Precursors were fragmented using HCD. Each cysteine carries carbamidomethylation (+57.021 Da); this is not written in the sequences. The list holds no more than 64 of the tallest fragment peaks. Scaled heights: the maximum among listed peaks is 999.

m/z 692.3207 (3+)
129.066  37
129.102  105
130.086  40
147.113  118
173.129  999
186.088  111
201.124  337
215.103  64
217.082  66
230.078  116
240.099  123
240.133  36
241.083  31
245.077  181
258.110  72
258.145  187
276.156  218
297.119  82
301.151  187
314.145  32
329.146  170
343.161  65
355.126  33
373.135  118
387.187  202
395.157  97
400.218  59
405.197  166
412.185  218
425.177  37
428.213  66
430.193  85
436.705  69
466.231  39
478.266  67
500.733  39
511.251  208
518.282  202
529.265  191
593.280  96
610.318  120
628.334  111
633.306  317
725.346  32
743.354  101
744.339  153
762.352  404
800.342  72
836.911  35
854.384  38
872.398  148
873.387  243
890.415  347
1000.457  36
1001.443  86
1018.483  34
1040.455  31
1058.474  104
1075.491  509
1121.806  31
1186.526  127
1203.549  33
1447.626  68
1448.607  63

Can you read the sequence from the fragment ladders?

Converting the precursor at m/z 692.3207 (3+) to neutral mass gives 2073.940 Da.

y series, C-terminal end first, starting from the mass of water plus a proton (19.018):
y1 147.113: +128.095 = K
y2 276.156: +129.043 = E
y3 405.197: +129.041 = E
y4 518.282: +113.085 = L/I
y5 633.306: +115.024 = D
y6 762.352: +129.046 = E
y7 890.415: +128.063 = Q
y9 1075.491: +185.076 = perhaps A + N, or G + Q (order unknown)
y10 1203.549: +128.058 = Q
y12 1447.626: +244.077 = perhaps D + E, or M(+15.99) + P (order unknown)
From the last y ion to the whole peptide (MH+): 627.32 = a gap (residues unknown)

With a proton (1.007) as the starting point, the b ladder from the N-terminus reads:
b2 201.124: +200.117 = perhaps L/I + S, or T + V (order unknown)
b3 258.145: +57.021 = G
b5 430.193: +172.048 = perhaps D + G (order unknown)
b6 529.265: +99.072 = V
b7 628.334: +99.069 = V
b8 743.354: +115.020 = D
b9 872.398: +129.044 = E
b10 1000.457: +128.059 = Q

The steps fix [gap 200.117]G[gap 172.048]VVDEQ[gap 185.076]QEDLEEK, where a mass stands for residues that they leave open. Any L could be I.

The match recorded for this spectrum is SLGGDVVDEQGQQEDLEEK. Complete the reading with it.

Gap 200.117 -> SL (200.116)
Gap 172.048 -> GD (172.048)
Gap 185.076 -> GQ (185.080)
Total: 2073.934 Da calculated, 2073.940 Da from the precursor.

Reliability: very strong
Marked peaks: y1 at 147.113; y2 at 276.156; y3 at 405.197; y4 at 518.282; y5 at 633.306; y6 at 762.352; y7 at 890.415; y9 at 1075.491; y10 at 1203.549; y12 at 1447.626; b2 at 201.124; b3 at 258.145; b5 at 430.193; b6 at 529.265; b7 at 628.334; b8 at 743.354; b9 at 872.398; b10 at 1000.457; y1-H2O at 129.102; y1-NH3 at 130.086; y3-H2O at 387.187; y6-H2O at 744.339; y7-NH3 at 873.387; y7-H2O++ at 436.705; y8-NH3 at 1001.443; y8-H2O++ at 500.733; y9-NH3 at 1058.474; y10-NH3 at 1186.526; y10-H2O++ at 593.280; b3-H2O at 240.133; b5-H2O at 412.185; b6-H2O at 511.251; b7-H2O at 610.318; b8-H2O at 725.346; b9-H2O at 854.384; b11-NH3 at 1040.455; a2 at 173.129; internal-QG at 186.088; internal-DV at 215.103; internal-DE-CO at 217.082; internal-GGD at 230.078; internal-EQ-H2O at 240.099; internal-DE at 245.077; internal-EQ at 258.110; internal-QGQ at 314.145; internal-GGDV at 329.146; internal-LGGD at 343.161; internal-DEQ-H2O at 355.126; internal-DEQ at 373.135